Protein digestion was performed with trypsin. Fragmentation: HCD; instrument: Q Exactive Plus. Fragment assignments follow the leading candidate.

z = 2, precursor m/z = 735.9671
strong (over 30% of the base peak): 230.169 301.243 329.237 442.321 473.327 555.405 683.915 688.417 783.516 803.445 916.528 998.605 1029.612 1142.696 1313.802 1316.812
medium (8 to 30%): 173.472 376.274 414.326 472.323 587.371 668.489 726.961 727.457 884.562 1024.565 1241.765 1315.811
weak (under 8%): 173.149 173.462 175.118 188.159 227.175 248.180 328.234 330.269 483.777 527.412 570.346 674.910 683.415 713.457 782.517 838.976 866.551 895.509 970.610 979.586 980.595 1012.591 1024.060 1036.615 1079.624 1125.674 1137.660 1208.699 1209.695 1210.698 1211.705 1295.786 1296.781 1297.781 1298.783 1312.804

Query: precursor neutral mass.
1469.920 Da, obtained as 2 × (m/z − 1.00728).

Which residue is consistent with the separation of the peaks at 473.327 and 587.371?
The step is 114.044; asparagine (N) has residue mass 114.043 and matches it.

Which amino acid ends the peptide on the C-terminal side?
Lysine, written K.

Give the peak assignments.
227.175  internal II
230.169  whole tag
301.243  a1
329.237  b1
376.274  y1
414.326  a2
442.321  b2
473.327  y2
527.412  a3
555.405  b3
570.346  y3-NH3
587.371  y3
668.489  b4
688.417  y4
726.961  precursor-H2O++
727.457  precursor-NH3++
783.516  b5
803.445  y5
866.551  b6-H2O
884.562  b6
916.528  y6
970.610  a7
980.595  b7-H2O
998.605  b7
1012.591  y7-NH3
1029.612  y7
1125.674  y8-NH3
1142.696  y8

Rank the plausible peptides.
(tmt)-VIIIDTNPK(tmt), probability 99%